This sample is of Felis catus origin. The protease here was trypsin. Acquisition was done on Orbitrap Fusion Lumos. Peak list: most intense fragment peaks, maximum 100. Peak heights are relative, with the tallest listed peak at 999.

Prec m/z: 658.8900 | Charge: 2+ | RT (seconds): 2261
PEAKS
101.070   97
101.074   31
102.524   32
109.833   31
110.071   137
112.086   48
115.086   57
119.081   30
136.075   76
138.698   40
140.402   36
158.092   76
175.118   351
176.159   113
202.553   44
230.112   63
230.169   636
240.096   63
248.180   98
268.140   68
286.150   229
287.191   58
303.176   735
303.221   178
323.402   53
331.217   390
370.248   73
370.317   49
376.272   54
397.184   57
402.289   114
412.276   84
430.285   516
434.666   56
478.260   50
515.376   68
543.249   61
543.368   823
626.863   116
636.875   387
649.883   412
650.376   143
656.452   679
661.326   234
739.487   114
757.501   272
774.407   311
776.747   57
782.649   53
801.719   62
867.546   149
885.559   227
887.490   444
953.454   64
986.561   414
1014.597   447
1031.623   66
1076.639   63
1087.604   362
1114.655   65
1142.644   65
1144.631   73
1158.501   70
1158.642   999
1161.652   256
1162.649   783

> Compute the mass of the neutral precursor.
1315.765 Da, which is the difference m/z − 1.00728 multiplied by 2.

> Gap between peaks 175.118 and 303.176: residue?
Gap: 128.058 | Match: glutamine (Q) | Residue mass: 128.059

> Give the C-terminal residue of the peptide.
Arginine (R)

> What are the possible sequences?
- [+229.1629]-TVIITQEQR (prob. 99%)

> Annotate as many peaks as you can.
101.070 [Q immonium], 112.086 [R-NH3 immonium], 158.092 [y1-NH3+], 175.118 [y1+], 230.112 [TQ internal], 230.169 [tag ion], 286.150 [y2-NH3+], 303.176 [y2+], 303.221 [a1+], 331.217 [b1+], 402.289 [a2+], 412.276 [b2-H2O+], 430.285 [b2+], 515.376 [a3+], 543.249 [y4-NH3+], 543.368 [b3+], 649.883 [parent-H2O++], 650.376 [parent-NH3++], 656.452 [b4+], 661.326 [y5+], 739.487 [b5-H2O+], 757.501 [b5+], 774.407 [y6+], 867.546 [b6-H2O+], 885.559 [b6+], 887.490 [y7+], 986.561 [y8+], 1014.597 [b7+]

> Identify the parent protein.
Phosphoenolpyruvate carboxykinase, cytosolic [GTP] (PCK1, A0ABI7WKA3), residues 92 to 100.

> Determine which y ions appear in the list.
y1, y2, y5, y6, y7 and y8.

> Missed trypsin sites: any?
The peptide contains none.